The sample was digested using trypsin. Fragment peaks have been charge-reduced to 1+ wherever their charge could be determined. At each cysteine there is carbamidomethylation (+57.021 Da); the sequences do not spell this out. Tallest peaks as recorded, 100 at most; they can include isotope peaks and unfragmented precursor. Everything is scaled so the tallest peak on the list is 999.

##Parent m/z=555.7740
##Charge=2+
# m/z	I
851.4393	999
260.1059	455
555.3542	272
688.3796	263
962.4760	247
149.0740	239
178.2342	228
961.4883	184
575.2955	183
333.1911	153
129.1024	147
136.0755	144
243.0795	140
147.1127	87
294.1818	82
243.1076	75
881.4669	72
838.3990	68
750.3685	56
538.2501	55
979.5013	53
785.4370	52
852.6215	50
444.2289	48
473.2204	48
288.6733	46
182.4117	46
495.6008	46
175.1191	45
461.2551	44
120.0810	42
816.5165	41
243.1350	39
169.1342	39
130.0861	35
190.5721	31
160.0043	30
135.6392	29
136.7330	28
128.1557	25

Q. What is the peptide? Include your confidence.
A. MQYLNQWK 99%

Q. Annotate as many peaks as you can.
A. y(6) at 851.4393 | b(2) at 260.1059 | y(5) at 688.3796 | y(7)-NH3 at 962.4760 | y(4) at 575.2955 | y(2) at 333.1911 | y(1)-H2O at 129.1024 | imm. Y at 136.0755 | b(2)-NH3 at 243.0795 | y(1) at 147.1127 | NQ internal at 243.1076 | y(7) at 979.5013 | y(3)-NH3 at 444.2289 | y(3) at 461.2551 | y(1)-NH3 at 130.0861

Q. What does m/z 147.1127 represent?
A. mz=147.1127; ion=y(1); description=the last residue (K), charge 1+

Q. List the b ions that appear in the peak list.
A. b2.

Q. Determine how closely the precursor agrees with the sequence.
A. Calc. m/z 555.7737, error +0.6 ppm.